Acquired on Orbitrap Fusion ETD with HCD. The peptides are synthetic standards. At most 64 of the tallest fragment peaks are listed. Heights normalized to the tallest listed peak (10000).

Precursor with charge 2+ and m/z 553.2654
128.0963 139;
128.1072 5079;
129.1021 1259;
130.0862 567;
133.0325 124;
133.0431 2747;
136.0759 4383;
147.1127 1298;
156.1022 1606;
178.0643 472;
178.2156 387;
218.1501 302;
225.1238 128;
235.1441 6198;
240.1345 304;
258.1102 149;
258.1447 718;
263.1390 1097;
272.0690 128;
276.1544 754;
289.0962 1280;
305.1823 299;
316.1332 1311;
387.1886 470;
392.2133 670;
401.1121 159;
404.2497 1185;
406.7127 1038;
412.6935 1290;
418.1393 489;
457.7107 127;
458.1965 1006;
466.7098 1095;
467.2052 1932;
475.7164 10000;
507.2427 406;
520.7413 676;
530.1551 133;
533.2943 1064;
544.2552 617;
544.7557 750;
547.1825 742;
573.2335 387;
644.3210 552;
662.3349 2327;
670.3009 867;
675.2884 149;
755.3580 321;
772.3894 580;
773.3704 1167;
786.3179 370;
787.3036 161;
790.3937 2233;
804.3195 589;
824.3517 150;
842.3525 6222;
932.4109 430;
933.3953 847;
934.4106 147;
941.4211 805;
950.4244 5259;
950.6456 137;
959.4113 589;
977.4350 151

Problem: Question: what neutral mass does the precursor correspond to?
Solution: A neutral mass of 1104.516 Da follows from (m/z − 1.00728) × 2.

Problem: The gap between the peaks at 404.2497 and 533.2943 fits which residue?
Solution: The match is glutamate (E): gap 129.0446, residue mass 129.0426.

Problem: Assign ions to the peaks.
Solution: 147.1127 (y1 +K); 276.1544 (y2 +E); 404.2497 (y3 +K); 533.2943 (y4 +E); 662.3349 (y5 +E); 790.3937 (y6 +Q); 950.4244 (y7 +C(+57.02)); 475.7164 (y7^2+); 156.1022 (b1 +(+42.01)-I); 316.1332 (b2 +C(+57.02)); 573.2335 (b4 +QE); 959.4113 (b7 +EKE); 129.1021 (y1-H2O); 130.0862 (y1-NH3); 258.1447 (y2-H2O); 644.3210 (y5-H2O); 772.3894 (y6-H2O); 773.3704 (y6-NH3); 387.1886 (y6-NH3^2+); 932.4109 (y7-H2O); 933.3953 (y7-NH3); 466.7098 (y7-H2O^2+); 467.2052 (y7-NH3^2+); 128.1072 (a1); 544.2552 (p-H2O^2+); 258.1102 (int(QE)); 289.0962 (int(C(+57.02)Q)); 418.1393 (int(C(+57.02)QE)); 547.1825 (int(C(+57.02)QEE)); 133.0431 (immonium C(cam)); 544.7557 (p-H2O^2+ isotope)

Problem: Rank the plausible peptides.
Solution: (+42.01)-IC(+57.02)QEEKEK (prob. 0.85)